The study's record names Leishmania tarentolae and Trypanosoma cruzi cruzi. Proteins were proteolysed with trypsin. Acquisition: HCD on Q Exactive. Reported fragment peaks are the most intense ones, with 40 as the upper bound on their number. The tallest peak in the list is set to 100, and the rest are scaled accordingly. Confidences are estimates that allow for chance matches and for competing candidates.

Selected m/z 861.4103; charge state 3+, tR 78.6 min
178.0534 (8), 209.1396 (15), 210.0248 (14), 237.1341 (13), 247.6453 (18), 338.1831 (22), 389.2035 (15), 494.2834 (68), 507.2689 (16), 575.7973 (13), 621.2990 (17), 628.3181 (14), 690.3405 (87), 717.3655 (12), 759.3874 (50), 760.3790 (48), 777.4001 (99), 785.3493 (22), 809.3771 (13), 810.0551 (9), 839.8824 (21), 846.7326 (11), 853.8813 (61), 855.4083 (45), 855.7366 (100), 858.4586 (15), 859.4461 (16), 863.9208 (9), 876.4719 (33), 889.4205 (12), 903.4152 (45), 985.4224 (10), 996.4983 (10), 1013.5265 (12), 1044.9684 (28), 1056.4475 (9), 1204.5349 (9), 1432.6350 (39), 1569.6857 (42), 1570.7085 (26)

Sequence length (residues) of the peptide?
Residues: 22.

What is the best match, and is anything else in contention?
{"(-17.03)-QLSSDGEREAFTQHHVPADRYR": "high, 99%"}

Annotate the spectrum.
209.1396 = internal HV-CO, 237.1341 = internal HV, 247.6453 = y3++, 338.1831 = y2, 389.2035 = y6++, 494.2834 = y3, 507.2689 = y8++, 575.7973 = y9++, 690.3405 = y11++, 759.3874 = y6-H2O, 760.3790 = y6-NH3, 777.4001 = y6, 785.3493 = b14++, 853.8813 = b15++, 855.4083 = precursor-H2O+++, 855.7366 = precursor-NH3+++, 858.4586 = y7-H2O, 859.4461 = y7-NH3, 863.9208 = y14++, 876.4719 = y7, 903.4152 = b16++, 985.4224 = b9, 996.4983 = y8-NH3, 1013.5265 = y8, 1044.9684 = b19++, 1056.4475 = b10, 1432.6350 = b13, 1569.6857 = b14

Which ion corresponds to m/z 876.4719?
The signal at m/z 876.4719 is annotated y7: the last 7 residues (VPADRYR), charge 1+.